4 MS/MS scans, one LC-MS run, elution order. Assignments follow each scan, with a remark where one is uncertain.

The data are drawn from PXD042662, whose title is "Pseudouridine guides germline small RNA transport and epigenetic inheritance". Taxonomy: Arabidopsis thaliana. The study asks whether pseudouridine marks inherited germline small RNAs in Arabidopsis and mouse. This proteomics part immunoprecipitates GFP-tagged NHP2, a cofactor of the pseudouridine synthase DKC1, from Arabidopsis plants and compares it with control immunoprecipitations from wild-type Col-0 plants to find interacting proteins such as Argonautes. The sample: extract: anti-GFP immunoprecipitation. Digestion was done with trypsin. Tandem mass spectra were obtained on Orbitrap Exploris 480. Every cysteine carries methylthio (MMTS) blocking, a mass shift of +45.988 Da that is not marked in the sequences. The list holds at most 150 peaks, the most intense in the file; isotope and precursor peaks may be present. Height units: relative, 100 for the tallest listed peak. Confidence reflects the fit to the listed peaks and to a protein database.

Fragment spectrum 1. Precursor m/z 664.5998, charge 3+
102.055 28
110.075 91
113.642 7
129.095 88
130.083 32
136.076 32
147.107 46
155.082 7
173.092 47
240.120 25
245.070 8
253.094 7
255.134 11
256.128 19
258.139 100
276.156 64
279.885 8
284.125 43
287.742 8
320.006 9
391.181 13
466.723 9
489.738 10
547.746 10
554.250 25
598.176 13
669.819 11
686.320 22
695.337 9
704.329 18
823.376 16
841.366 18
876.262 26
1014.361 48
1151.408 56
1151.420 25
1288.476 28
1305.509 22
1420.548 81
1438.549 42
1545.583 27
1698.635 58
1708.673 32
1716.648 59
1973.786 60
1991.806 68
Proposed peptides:
- [Delta:H(2)C(2)]-EQYKEHHDDDDYDEK 0.85
Modified residues: an acetaldehyde adduct on the N-terminus
Precursor error: -2.1 ppm
Bonds covered: 8 of 14
Neutral mass: 1990.778 Da
Order taken from the database: E1-Q2, K4-E5, E14-K15
Marked peaks:
- 102.055: Imm-E
- 136.076: Imm-Y
- 253.094: HD internal
- 256.128: a2
- 276.156: y2
- 284.125: b2
- 391.181: y3
- 554.250: y4
- 686.320: b5-H2O
- 704.329: b5
- 823.376: b6-H2O
- 1014.361: y8
- 1151.408: y9
- 1288.476: y10
- 1305.509: b10-H2O
- 1420.548: b11-H2O
- 1438.549: b11
- 1545.583: y12
- 1698.635: b13-H2O
- 1708.673: y13
- 1716.648: b13
- 1991.806: p

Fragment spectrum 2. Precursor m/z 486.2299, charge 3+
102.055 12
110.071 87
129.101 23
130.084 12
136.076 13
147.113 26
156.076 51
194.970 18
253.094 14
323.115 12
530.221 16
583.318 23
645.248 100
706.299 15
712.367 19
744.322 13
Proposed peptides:
- RDEEDVEADHLK isolated at M+1 0.90
Modified residues: none
Elemental formula: C59H94N18O25
Bonds covered: 5 of 11
Neutral mass: 1455.668 Da (M+1 peak)
Order taken from the database: R1-E4, A8-L11
Marked peaks:
- 102.055: Imm-E
- 110.071: Imm-H
- 129.101: y1-H2O
- 130.084: y1-NH3
- 147.113: y1
- 253.094: DH internal
- 530.221: b4
- 583.318: y5
- 645.248: b5
- 712.367: y6
- 744.322: b6

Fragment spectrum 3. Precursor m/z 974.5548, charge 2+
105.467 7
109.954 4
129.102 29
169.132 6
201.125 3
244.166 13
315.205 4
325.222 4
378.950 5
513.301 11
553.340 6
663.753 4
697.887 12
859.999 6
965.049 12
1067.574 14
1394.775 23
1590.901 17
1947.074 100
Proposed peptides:
- EVKPVPTKPVTQEPTAPK isolated at M+2 0.80
- EVKPVPTKPVTQ[Deamidated]EPTAPK isolated at M+1 0.10
Neutral mass: 1947.095 Da (M+2 peak)
Marked peaks for the leading candidate:
- 129.102: y1-H2O
- 201.125: a2
- 244.166: y2
- 315.205: y3
- 325.222: VKP internal
- 513.301: y5
- 553.340: b5
- 965.049: p-NH3++
- 1067.574: y10

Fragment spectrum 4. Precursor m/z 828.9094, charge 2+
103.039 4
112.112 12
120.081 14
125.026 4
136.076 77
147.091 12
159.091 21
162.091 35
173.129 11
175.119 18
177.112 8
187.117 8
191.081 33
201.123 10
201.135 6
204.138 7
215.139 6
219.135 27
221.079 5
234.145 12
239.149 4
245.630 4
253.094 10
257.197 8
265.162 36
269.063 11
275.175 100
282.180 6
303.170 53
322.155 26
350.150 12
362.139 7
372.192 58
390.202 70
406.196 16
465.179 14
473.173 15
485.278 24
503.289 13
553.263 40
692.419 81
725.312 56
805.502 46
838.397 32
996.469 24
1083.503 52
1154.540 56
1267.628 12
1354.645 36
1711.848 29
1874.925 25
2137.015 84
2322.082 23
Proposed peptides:
- [Delta:H(2)C(2)]-LYSIASSAIGDFGDSK 0.85
Modified residues: an acetaldehyde adduct on the N-terminus
Precursor error: -0.0 ppm
Bonds covered: 10 of 15
Neutral mass: 1655.804 Da
Order taken from the database: L1-Y2, S7-A8, G10-D11, G13-D14, S15-K16
Marked peaks:
- 112.112: a1
- 120.081: Imm-F
- 136.076: Imm-Y
- 173.129: SI-CO internal
- 201.123: SI internal
- 234.145: y2
- 275.175: a2
- 303.170: b2
- 372.192: b3-H2O
- 390.202: b3
- 406.196: y4
- 485.278: b4-H2O
- 503.289: b4
- 553.263: y5
- 725.312: y7
- 838.397: y8
- 996.469: y10
- 1083.503: y11
- 1154.540: y12
- 1267.628: y13
- 1354.645: y14